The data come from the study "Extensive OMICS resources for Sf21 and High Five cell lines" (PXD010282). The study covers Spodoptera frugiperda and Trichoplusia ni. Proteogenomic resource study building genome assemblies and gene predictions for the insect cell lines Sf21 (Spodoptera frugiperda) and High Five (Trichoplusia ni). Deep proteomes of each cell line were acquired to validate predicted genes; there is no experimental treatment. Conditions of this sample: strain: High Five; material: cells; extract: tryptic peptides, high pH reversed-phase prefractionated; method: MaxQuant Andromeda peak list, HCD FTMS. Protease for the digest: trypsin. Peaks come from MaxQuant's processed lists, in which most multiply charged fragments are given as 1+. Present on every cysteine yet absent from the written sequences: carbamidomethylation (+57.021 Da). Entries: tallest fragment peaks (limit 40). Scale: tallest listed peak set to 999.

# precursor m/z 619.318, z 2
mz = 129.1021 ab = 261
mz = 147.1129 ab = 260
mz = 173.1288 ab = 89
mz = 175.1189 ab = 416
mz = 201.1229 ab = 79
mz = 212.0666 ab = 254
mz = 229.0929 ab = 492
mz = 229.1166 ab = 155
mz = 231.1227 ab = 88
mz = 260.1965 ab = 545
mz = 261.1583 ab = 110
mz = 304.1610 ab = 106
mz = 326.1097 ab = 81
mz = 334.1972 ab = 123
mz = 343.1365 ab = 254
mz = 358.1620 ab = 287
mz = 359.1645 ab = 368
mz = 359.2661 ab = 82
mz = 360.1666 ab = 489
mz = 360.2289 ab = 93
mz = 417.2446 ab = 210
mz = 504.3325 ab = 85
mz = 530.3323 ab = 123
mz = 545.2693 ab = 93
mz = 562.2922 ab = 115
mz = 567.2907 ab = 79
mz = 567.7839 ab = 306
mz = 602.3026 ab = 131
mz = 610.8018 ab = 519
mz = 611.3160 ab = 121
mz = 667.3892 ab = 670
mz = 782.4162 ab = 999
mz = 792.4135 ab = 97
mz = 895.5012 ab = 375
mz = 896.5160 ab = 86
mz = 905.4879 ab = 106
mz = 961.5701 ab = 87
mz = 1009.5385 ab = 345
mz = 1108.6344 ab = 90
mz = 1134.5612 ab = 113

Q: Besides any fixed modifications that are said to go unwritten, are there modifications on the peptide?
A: No, none to report.

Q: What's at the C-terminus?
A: That is arginine (R).

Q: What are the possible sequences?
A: NNNIDHLLER [0.99]

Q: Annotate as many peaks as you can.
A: 175.1189 y1; 304.1610 y2; 417.2446 y3; 530.3323 y4; 667.3892 y5; 334.1972 y5(2+); 782.4162 y6; 895.5012 y7; 1009.5385 y8; 562.2922 y9(2+); 229.0929 b2; 343.1365 b3; 212.0666 b2-NH3; 326.1097 b3-NH3; 610.8018 prec-NH3(2+); 201.1229 int(ID-CO); 229.1166 int(ID)

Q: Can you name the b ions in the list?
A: b2 and b3.